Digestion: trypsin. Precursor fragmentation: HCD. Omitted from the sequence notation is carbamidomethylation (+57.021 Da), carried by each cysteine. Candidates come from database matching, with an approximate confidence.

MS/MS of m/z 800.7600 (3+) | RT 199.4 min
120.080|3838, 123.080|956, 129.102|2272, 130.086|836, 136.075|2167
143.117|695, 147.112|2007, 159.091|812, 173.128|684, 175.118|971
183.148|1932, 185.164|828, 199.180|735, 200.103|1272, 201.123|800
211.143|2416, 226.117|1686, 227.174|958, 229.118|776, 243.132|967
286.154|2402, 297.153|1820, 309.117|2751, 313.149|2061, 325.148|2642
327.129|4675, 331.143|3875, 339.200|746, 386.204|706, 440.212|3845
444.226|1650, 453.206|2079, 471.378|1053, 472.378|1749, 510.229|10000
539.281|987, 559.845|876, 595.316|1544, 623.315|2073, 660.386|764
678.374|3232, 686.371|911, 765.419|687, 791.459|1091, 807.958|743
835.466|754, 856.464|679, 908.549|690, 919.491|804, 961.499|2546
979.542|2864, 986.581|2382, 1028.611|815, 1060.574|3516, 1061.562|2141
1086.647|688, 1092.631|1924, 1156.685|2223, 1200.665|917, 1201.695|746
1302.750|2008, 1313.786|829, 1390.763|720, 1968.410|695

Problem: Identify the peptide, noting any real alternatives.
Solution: [Gln->pyro-Glu]-QNVQGLYPQSPLLSTIAEFALK (prob. 0.99)

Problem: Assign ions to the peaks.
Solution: imm F (120.080); y1-H2O (129.102); y1-NH3 (130.086); imm Y (136.075); y1 (147.112); a3 (297.153); int. PQS (313.149); b3 (325.148); b4 (453.206); b5 (510.229); a6 (595.316); b6 (623.315); y6 (678.374); y7 (791.459); y15^2+ (807.958); y9 (979.542); y10 (1092.631); y12 (1302.750)

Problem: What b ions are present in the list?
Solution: b3, b4, b5 and b6.